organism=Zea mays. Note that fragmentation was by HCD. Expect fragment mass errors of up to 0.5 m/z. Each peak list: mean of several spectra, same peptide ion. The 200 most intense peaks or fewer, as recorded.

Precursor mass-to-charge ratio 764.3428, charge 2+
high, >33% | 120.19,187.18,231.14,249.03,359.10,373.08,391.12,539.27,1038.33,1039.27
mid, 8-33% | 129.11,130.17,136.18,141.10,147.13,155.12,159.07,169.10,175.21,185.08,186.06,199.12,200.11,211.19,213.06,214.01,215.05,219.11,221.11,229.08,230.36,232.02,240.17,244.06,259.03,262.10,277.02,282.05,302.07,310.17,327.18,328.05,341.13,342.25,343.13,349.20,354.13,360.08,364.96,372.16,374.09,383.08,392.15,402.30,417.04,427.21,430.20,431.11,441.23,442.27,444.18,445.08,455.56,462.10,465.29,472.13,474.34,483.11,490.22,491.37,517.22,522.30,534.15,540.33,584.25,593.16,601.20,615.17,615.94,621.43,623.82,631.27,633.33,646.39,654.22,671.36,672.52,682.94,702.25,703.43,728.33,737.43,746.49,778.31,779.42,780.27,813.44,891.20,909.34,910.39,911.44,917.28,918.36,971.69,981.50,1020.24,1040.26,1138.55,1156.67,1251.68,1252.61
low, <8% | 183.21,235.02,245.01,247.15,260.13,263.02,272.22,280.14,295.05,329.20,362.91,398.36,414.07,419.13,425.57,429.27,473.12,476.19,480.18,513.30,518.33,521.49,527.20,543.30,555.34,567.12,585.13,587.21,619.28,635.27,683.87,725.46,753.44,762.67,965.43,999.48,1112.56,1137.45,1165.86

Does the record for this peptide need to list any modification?
Negative.

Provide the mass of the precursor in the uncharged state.
By the relation M = (m/z − 1.00728) × 2, M is 1526.671 Da.

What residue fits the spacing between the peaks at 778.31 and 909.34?
The gap comes to 131.03. The residue that fits is methionine (M), residue mass 131.04.

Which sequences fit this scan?
EFNVEMFNSAPDK
Est. probability: 0.99

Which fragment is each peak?
359.10 -> y3, 120.19 -> imm. F, 249.03 -> a2, 1038.33 -> y9, 373.08 -> b3-H2O, 391.12 -> b3, 262.10 -> y2, 778.31 -> y7, 259.03 -> b2-H2O, 129.11 -> y1-H2O, 517.22 -> y5, 472.13 -> b4-H2O, 631.27 -> y6, 341.13 -> y3-H2O, 909.34 -> y8, 430.20 -> y4, 277.02 -> b2, 360.08 -> y3 isotope, 147.13 -> y1, 244.06 -> y2-H2O, 779.42 -> y7 isotope, 392.15 -> b3 isotope, 1251.68 -> y11, 490.22 -> b4, 601.20 -> b5-H2O, 1137.45 -> y10, 619.28 -> b5, 518.33 -> y5 isotope